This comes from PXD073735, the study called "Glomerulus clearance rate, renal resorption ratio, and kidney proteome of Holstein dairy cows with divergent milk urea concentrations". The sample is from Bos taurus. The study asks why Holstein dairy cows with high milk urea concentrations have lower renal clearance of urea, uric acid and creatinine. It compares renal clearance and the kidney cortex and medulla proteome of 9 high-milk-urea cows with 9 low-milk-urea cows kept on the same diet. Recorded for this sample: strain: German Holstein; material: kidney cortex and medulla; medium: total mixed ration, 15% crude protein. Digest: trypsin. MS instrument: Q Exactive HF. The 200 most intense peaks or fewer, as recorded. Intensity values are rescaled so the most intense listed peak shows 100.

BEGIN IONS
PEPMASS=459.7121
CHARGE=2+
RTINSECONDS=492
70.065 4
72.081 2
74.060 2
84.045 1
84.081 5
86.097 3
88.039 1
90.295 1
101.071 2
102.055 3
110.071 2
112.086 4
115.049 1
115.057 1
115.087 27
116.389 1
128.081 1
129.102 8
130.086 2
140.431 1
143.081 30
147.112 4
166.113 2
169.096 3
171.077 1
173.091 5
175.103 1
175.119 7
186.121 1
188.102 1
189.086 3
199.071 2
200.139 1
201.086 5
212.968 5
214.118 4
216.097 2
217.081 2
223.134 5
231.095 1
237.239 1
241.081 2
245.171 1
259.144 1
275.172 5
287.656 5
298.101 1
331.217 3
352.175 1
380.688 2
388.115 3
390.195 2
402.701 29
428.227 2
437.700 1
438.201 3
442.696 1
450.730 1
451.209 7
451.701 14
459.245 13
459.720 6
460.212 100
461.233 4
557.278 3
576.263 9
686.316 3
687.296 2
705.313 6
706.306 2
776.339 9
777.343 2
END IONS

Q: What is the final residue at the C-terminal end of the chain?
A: Lysine, symbol K.

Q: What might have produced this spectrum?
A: AAAEDADGAK (very high)

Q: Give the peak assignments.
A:
84.045 immonium E-H2O
84.081 immonium K-NH3
88.039 immonium D
102.055 immonium E
115.087 a2
129.102 y1-H2O
130.086 y1-NH3
143.081 b2
147.112 y1
186.121 a3
200.139 y2-H2O
214.118 b3
275.172 y3
390.195 y4
576.263 y6
687.296 y7-H2O
705.313 y7
776.339 y8
777.343 y8 isotope